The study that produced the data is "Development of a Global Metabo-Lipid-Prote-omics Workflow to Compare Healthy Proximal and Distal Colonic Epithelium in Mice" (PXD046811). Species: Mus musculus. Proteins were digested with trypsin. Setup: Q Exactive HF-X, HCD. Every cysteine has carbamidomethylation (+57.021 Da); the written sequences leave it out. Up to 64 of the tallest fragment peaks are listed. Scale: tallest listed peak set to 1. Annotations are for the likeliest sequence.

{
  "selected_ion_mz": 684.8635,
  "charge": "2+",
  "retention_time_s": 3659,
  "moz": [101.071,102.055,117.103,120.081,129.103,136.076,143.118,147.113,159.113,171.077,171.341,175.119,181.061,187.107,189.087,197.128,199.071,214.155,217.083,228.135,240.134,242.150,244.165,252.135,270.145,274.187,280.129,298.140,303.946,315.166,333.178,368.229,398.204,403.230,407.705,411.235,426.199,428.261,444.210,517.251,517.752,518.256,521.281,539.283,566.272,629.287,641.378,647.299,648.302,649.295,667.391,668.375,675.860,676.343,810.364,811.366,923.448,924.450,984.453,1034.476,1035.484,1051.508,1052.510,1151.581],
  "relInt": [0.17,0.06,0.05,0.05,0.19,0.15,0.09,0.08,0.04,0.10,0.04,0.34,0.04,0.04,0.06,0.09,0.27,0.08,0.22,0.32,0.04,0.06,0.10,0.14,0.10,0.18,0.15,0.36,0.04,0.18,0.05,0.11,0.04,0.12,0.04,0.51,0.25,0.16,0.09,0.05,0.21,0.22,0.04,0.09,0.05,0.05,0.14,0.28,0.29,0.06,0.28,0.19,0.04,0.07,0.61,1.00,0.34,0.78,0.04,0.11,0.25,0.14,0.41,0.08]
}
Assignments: y1 (147.11), y4 (521.28), y1-18 (129.10), prec-18(2+) (675.86), prec-17(2+) (676.34), imm. F (120.08)
Sequence: KGDTFTVVCTIK
Posterior probability: 60%
Measured neutral mass: 1367.712 Da
Probably mixed in: ESVQLYEDEVR, charge 2, m/z 683.83; its peaks: y1 (175.12), b2 (217.08), y2 (274.19), y3 (403.23), b4 (444.21), y4 (518.26), y5 (647.30), y6 (810.36), y7 (923.45), y8 (1051.51)